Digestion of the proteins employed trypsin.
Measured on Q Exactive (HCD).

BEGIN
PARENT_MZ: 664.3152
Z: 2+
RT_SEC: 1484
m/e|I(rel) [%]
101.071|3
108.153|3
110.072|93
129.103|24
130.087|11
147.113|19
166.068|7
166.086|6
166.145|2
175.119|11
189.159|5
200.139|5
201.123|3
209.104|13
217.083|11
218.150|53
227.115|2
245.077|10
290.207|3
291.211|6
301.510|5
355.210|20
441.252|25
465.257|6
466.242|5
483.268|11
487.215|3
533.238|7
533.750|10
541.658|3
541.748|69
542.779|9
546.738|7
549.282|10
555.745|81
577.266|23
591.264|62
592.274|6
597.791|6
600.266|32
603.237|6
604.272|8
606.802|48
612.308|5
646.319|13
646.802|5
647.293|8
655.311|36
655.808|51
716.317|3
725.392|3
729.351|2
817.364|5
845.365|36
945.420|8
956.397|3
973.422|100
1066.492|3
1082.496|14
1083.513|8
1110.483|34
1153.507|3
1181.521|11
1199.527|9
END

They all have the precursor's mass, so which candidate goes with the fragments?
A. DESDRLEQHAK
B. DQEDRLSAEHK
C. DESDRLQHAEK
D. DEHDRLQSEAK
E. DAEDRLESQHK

A.

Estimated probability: 99%
Peak labels:
| m/z | ion |
|---|---|
| 101.071 | imm Q |
| 110.072 | imm H |
| 129.103 | y1-H2O |
| 130.087 | y1-NH3 |
| 147.113 | y1 |
| 200.139 | y2-H2O |
| 201.123 | y2-NH3 |
| 209.104 | int(HA) |
| 217.083 | a2 |
| 218.150 | y2 |
| 245.077 | b2 |
| 355.210 | y3 |
| 441.252 | y7²⁺ |
| 465.257 | y4-H2O |
| 466.242 | y4-NH3 |
| 483.268 | y4 |
| 487.215 | b8²⁺ |
| 546.738 | b9-H2O²⁺ |
| 555.745 | b9²⁺ |
| 591.264 | b10²⁺ |
| 603.237 | b5 |
| 606.802 | y10²⁺ |
| 612.308 | y5 |
| 655.311 | parent-H2O²⁺ |
| 655.808 | parent-NH3²⁺ |
| 716.317 | b6 |
| 725.392 | y6 |
| 817.364 | a7 |
| 845.365 | b7 |
| 956.397 | b8-NH3 |
| 973.422 | b8 |
| 1110.483 | b9 |
| 1181.521 | b10 |